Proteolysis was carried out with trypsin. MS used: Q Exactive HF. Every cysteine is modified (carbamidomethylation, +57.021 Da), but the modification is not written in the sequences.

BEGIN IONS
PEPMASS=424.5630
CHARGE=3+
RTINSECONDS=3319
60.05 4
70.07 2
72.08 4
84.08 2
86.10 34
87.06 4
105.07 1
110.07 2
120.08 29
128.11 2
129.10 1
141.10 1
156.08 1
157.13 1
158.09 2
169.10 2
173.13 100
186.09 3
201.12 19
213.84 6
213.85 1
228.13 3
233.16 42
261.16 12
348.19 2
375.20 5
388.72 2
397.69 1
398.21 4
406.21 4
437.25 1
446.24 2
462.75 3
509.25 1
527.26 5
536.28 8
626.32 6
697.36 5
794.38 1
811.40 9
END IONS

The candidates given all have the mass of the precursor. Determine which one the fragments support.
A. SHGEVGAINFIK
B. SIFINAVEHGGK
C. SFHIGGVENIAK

SIFINAVEHGGK, labeled B.

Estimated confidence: 0.99
Peak labels:
a1 60.05
imm. V 72.08
imm. K-NH3 84.08
imm. L/I 86.10
imm. N 87.06
imm. H 110.07
imm. F 120.08
y1-H2O 129.10
int NA-CO 158.09
a2 173.13
int NA 186.09
b2 201.12
int IN 228.13
int IF-CO 233.16
int IF 261.16
b3 348.19
int FIN 375.20
y8-NH3(2+) 397.69
y4 398.21
y8(2+) 406.21
int FINA 446.24
y9(2+) 462.75
y5-H2O 509.25
y5 527.26
y10(2+) 536.28
y6 626.32
y7 697.36
y8-NH3 794.38
y8 811.40